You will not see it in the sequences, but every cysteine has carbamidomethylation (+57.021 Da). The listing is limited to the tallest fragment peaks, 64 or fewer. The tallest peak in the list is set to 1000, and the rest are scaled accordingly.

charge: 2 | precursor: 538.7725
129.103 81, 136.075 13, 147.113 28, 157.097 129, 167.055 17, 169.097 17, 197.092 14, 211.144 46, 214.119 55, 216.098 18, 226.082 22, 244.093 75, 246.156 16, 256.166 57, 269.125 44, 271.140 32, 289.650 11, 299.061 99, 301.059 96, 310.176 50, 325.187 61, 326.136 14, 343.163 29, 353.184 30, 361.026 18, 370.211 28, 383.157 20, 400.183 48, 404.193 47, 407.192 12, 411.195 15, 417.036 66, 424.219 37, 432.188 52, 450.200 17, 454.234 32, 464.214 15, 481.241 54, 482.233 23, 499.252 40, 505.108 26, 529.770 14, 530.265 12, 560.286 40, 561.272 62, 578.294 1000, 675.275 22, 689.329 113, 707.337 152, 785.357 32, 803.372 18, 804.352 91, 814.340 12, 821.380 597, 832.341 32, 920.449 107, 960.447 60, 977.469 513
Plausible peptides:
1) VGVNEPGNYK - 99%
Chemical formula: C47H73N13O16
Mass error: +0.6 ppm
Explained intensity: 83%
Bonds covered: 9 of 9
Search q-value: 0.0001
From protein: 1,4-alpha-glucan branching enzyme (LOC113508887, A0A7E5X3P3)
Location: 623-632
Neutral mass: 1075.530 Da
Order not fixed by the main ion series: none
Fragment matches:
129.103 81 "a2+", 136.075 13 "Imm-Y", 147.113 28 "y1+", 157.097 129 "b2+", 167.055 17 "?", 169.097 17 "?", 197.092 14 "?", 211.144 46 "?", 214.119 55 "internal VN", 216.098 18 "internal NE-CO", 226.082 22 "internal NE-H2O", 244.093 75 "internal NE", 246.156 16 "?", 256.166 57 "b3+", 269.125 44 "internal PGN", 271.140 32 "internal GVN", 289.650 11 "y5++", 299.061 99 "?", 301.059 96 "?", 310.176 50 "y2+", 325.187 61 "?", 326.136 14 "?", 343.163 29 "internal VNE", 353.184 30 "b4-NH3+", 361.026 18 "?", 370.211 28 "b4+", 383.157 20 "?", 400.183 48 "internal GVNE", 404.193 47 "?", 407.192 12 "y3-NH3+", 411.195 15 "y7++", 417.036 66 "?", 424.219 37 "y3+", 432.188 52 "internal PGNY", 450.200 17 "?", 454.234 32 "?", 464.214 15 "y4-NH3+", 481.241 54 "y4+", 482.233 23 "?", 499.252 40 "b5+", 505.108 26 "?", 529.770 14 "parent-H2O++", 530.265 12 "parent-NH3++", 560.286 40 "?", 561.272 62 "y5-NH3+", 578.294 1000 "y5+", 675.275 22 "?", 689.329 113 "y6-H2O+", 707.337 152 "y6+", 785.357 32 "?", 803.372 18 "y7-H2O+", 804.352 91 "y7-NH3+", 814.340 12 "?", 821.380 597 "y7+", 832.341 32 "?", 920.449 107 "y8+", 960.447 60 "y9-NH3+", 977.469 513 "y9+"

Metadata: Organisms in this study: Spodoptera frugiperda and Trichoplusia ni. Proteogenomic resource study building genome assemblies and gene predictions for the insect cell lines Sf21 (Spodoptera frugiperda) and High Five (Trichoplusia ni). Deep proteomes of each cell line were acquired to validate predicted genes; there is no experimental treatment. Recorded for this sample: strain: High Five; material: cells; extract: tryptic peptides, high pH reversed-phase prefractionated; method: MaxQuant Andromeda peak list, HCD FTMS. The digestion used trypsin. Processing: isotope clusters collapsed and converted to charge 1; other peaks left as measured.